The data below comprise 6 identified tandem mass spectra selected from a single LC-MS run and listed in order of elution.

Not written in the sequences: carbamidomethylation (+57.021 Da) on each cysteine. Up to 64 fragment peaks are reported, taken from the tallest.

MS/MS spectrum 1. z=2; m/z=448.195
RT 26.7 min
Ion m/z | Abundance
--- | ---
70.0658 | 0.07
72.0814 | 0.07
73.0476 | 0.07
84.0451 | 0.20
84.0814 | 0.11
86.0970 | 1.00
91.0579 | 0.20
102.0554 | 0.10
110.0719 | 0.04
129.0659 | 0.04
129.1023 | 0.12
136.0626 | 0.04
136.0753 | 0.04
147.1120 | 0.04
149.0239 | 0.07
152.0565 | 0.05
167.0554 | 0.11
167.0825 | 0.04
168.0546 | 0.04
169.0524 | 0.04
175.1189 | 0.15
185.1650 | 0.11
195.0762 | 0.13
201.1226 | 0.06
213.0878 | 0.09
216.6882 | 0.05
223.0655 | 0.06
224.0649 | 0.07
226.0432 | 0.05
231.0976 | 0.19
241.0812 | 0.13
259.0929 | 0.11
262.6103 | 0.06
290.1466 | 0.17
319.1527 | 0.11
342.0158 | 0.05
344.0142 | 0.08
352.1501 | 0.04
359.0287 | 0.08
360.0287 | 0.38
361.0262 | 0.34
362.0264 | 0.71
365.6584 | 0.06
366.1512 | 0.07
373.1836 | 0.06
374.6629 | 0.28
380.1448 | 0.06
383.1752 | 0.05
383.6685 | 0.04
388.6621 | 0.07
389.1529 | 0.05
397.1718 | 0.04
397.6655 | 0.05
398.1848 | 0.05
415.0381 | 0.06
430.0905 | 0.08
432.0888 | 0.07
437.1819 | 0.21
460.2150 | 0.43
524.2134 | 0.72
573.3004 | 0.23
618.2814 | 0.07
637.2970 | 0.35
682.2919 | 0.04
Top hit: EELSM(ox)DR - 99%
Backbone bonds with an ion: 5 of 6
Protein match: Fructan beta-(2,6)-fructosidase (sacC, D8DUL1)
Peak annotations: immonium L/I at 86.10, y4+ at 524.21, y4-CH4SO+ at 460.22, y5+ at 637.30, y5-CH4SO+ at 573.30, y3+ at 437.18, immonium E-H2O at 84.05, a2+ at 231.10, y2+ at 290.15, y1+ at 175.12, b2-H2O+ at 241.08, b2+ at 259.09, y5++ at 319.15, a1+ at 102.06, y3-CH4SO+ at 373.18, y4++ at 262.61, internal-LS at 201.12

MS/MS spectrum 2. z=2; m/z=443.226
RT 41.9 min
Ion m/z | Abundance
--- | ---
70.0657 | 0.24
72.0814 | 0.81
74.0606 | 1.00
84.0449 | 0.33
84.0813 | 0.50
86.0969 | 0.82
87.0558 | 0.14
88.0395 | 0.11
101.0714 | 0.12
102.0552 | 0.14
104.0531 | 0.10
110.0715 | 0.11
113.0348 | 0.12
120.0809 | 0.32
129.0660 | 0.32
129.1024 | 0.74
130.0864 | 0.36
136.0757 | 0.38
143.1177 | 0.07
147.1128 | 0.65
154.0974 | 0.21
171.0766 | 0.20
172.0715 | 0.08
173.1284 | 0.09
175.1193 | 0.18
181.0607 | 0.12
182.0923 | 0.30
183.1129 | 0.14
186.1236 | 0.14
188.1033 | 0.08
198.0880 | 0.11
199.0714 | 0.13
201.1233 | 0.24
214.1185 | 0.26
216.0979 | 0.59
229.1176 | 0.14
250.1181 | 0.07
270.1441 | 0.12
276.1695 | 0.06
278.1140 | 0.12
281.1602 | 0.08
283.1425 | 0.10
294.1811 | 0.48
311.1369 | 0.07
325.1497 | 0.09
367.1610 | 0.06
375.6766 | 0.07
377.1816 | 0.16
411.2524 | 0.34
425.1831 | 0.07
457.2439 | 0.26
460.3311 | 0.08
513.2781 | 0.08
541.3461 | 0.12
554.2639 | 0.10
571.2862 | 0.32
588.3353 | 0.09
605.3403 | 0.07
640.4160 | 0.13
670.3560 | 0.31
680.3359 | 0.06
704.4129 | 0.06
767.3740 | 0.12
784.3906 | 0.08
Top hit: TNVNYFK - 99%
Backbone bonds with an ion: 5 of 6
Protein match: Putative lipoprotein (PBR_1293, D8DTP2)
Peak annotations: a1+ at 74.06, immonium V at 72.08, y1-H2O+ at 129.10, y1+ at 147.11, b2+ at 216.10, immonium K-NH3 at 84.08, y2+ at 294.18, immonium Y at 136.08, y1-NH3+ at 130.09, immonium F at 120.08, y4+ at 571.29, y5+ at 670.36, y3+ at 457.24, internal-NV at 214.12, internal-VNY at 377.18, internal-NV-CO at 186.12, immonium N at 87.06, b2-NH3+ at 199.07, y6-NH3+ at 767.37, internal-NY at 278.11, b2-H2O+ at 198.09, y4-NH3+ at 554.26, internal-YF-CO at 283.14, a2+ at 188.10, internal-YF at 311.14, internal-NY-CO at 250.12, internal-NYF at 425.18, y2-H2O+ at 276.17

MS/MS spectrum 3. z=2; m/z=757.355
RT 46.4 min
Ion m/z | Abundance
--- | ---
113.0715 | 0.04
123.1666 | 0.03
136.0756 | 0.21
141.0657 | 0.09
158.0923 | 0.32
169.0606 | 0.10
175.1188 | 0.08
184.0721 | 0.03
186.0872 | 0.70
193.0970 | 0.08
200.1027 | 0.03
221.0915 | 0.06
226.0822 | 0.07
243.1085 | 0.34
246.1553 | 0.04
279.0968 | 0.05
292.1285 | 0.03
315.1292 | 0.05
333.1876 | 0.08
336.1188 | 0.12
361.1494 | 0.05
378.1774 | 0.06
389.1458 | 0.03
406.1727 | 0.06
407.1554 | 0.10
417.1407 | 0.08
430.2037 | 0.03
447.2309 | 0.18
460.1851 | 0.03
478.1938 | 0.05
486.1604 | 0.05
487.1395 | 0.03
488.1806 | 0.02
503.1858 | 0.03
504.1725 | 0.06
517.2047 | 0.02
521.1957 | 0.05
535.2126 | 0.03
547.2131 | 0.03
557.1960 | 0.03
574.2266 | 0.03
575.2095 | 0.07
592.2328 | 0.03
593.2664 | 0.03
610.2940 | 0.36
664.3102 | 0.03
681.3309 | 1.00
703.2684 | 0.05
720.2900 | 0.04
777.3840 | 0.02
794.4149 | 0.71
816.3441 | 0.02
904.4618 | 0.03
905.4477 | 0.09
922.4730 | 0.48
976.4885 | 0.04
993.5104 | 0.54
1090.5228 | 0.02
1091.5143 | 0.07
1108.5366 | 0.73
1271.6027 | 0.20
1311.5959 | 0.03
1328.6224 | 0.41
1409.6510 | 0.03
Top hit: NAGYDAQIAYNSAR - 99%
Backbone bonds with an ion: 12 of 13
Protein match: Putative lipoprotein (PBR_1365, D8DUP2)
Peak annotations: y6+ at 681.33, y10+ at 1108.54, y7+ at 794.41, b2+ at 186.09, y9+ at 993.51, y8+ at 922.47, y12+ at 1328.62, y5+ at 610.29, b3+ at 243.11, a2+ at 158.09, immonium Y at 136.08, y11+ at 1271.60, y4+ at 447.23, internal-GYD at 336.12, b2-NH3+ at 169.06, internal-AGYD at 407.16, y8-NH3+ at 905.45, y1+ at 175.12, internal-GY-CO at 193.10, y3+ at 333.19, b6-NH3+ at 575.21, y10-NH3+ at 1091.51, b3-NH3+ at 226.08, b5-NH3+ at 504.17, a4+ at 378.18, b4+ at 406.17, internal-GY at 221.09, internal-DAQ at 315.13, internal-YD at 279.10, b7-NH3+ at 703.27, b5+ at 521.20, internal-YDAQ at 478.19, y2+ at 246.16, y9-NH3+ at 976.49, b7+ at 720.29, b5-H2O+ at 503.19, b6+ at 592.23, y6-NH3+ at 664.31, y12-NH3+ at 1311.60, b4-NH3+ at 389.15, internal-AQ at 200.10, y8-H2O+ at 904.46, y5-NH3+ at 593.27, internal-AGY at 292.13, y4-NH3+ at 430.20, b6-H2O+ at 574.23, y10-H2O+ at 1090.52, b8-NH3+ at 816.34, y7-NH3+ at 777.38

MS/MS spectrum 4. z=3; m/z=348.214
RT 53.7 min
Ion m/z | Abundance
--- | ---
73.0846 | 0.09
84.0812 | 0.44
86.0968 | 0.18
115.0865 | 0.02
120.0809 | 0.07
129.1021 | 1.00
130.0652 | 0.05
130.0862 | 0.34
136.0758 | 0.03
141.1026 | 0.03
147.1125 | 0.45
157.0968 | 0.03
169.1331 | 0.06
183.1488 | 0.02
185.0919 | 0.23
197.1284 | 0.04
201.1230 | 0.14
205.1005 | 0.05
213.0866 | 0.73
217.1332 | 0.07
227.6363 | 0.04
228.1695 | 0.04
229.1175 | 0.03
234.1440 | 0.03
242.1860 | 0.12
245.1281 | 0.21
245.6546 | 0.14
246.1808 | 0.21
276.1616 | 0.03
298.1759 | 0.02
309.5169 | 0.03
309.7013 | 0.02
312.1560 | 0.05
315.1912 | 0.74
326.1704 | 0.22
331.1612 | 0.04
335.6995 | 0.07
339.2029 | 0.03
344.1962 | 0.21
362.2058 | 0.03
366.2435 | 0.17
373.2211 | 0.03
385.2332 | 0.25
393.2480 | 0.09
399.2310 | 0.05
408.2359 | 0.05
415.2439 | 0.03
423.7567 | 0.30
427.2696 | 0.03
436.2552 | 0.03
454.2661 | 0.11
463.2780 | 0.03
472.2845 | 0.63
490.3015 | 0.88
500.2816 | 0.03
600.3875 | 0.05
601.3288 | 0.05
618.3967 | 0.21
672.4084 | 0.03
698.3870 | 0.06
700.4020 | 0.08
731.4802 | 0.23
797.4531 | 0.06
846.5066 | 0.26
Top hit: VPDLKPFVK - 99%
Backbone bonds with an ion: 8 of 8
Protein match: 3-oxoacyl-[acyl-carrier-protein] synthase 1 (PBR_1719, D8DVZ8)
Peak annotations: y1-H2O+ at 129.10, y4+ at 490.30, y8+++ at 315.19, internal-PD at 213.09, y8++ at 472.28, y1+ at 147.11, immonium K-NH3 at 84.08, y1-NH3+ at 130.09, y7++ at 423.76, y7+ at 846.51, y6+ at 731.48, internal-PD-CO at 185.09, internal-PDL at 326.17, internal-PF at 245.13, internal-PFV at 344.20, y5+ at 618.40, y2+ at 246.18, immonium L/I at 86.10, y6++ at 366.24, internal-DL-CO at 201.12, y4++ at 245.65, internal-LK at 242.19, internal-PDLK at 454.27, y3+ at 393.25, internal-PF-CO at 217.13, immonium F at 120.08, b7+ at 797.45, a2+ at 169.13, internal-PDLKPF at 698.39, b3+ at 312.16, b7++ at 399.23, y2-H2O+ at 228.17, b2+ at 197.13, internal-DL at 229.12, y8-H2O++ at 463.28, y7-NH3++ at 415.24, internal-KPF at 373.22, y5++ at 309.70

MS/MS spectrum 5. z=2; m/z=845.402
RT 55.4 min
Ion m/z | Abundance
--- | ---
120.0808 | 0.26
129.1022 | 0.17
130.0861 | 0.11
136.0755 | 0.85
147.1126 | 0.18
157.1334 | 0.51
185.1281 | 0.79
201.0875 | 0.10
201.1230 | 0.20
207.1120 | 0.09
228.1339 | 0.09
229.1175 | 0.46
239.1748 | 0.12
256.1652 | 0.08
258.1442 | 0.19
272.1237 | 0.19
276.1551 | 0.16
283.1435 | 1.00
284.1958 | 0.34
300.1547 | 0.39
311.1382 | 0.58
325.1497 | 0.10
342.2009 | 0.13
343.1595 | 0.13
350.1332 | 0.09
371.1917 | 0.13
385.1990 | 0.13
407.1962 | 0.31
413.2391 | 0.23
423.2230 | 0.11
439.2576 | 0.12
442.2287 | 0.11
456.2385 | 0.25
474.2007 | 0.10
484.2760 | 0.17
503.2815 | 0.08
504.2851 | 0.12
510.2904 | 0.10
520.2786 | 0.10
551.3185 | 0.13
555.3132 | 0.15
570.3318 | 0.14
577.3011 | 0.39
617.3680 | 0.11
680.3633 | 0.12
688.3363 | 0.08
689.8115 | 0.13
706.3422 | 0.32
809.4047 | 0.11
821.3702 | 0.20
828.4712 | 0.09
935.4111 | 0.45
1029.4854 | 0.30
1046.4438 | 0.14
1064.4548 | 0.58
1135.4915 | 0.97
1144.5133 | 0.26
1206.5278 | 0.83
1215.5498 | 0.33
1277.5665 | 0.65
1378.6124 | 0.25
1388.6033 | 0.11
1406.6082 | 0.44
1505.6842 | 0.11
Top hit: ALVEAAAENDEGLMEK - 99%
Backbone bonds with an ion: 14 of 15
Protein match: Elongation factor G (fus, D8DYN8)
Peak annotations: y10+ at 1135.49, y11+ at 1206.53, b2+ at 185.13, y12+ at 1277.57, y9+ at 1064.45, a2+ at 157.13, internal-VE at 229.12, y8+ at 935.41, y13+ at 1406.61, y5+ at 577.30, internal-VEA at 300.15, b3+ at 284.20, y6+ at 706.34, y3+ at 407.20, b4+ at 413.24, internal-VE-CO at 201.12, y7+ at 821.37, internal-EAA at 272.12, y2-H2O+ at 258.14, y1+ at 147.11, y1-H2O+ at 129.10, b5+ at 484.28, y2+ at 276.16, b6+ at 555.31, y9-H2O+ at 1046.44, internal-VEAA at 371.19, internal-EAAA at 343.16, internal-LVE at 342.20, y1-NH3+ at 130.09, y13-H2O+ at 1388.60, y14+ at 1505.68, y4+ at 520.28, internal-EA at 201.09, y6-H2O+ at 688.34

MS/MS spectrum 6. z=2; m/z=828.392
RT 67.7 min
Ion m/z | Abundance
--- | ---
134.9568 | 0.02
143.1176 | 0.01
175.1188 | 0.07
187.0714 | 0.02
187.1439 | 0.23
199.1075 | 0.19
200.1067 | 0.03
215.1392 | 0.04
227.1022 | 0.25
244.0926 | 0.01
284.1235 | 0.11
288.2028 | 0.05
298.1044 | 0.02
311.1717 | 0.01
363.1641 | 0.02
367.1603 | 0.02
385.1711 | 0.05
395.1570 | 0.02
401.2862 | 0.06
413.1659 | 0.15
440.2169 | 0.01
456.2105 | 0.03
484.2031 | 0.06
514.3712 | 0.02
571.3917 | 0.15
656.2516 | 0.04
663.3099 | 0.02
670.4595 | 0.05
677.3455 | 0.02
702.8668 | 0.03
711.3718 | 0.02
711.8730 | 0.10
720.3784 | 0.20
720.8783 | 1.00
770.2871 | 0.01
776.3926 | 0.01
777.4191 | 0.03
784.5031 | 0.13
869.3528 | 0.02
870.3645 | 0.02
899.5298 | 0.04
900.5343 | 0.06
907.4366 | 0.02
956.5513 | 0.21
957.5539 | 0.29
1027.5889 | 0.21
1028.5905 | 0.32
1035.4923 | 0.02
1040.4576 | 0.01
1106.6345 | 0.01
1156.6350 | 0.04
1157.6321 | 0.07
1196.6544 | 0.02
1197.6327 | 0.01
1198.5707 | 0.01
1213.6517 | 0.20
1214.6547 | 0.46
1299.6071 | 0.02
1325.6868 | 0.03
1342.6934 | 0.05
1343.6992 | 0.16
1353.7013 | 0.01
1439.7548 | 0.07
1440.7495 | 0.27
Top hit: EGGITYQMIQQMEK - 90%
Backbone bonds with an ion: 8 of 13
Protein match: Aminopeptidase (pepC, D8DUW6)
Peak annotations: y10+ at 1299.61, y7+ at 907.44, y8+ at 1035.49, b2+ at 187.07, y5+ at 663.31, b5-H2O+ at 440.22, y9+ at 1198.57, y6+ at 776.39, b3+ at 244.09
Another precursor seems to contribute: TLPEGEAGDNVGLLLR, 2+, precursor 827.44. Ions: y1+ at 175.12, b2+ at 215.14, y2+ at 288.20, y3+ at 401.29, y4+ at 514.37, y5+ at 571.39, y6+ at 670.46, y7+ at 784.50, y8+ at 899.53, y9+ at 956.55, y10+ at 1027.59, y11+ at 1156.64, y12+ at 1213.65, y13+ at 1342.69, y14+ at 1439.75

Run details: Sample: Segatella baroniae B14. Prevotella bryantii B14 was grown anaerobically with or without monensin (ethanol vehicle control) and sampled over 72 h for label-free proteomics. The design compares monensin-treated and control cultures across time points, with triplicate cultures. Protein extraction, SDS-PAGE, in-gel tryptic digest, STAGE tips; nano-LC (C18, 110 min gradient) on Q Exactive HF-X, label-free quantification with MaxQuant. Sample details: strain: B14; material: cells; medium: M2-B. The protease here was trypsin. Method used for fragmentation: HCD.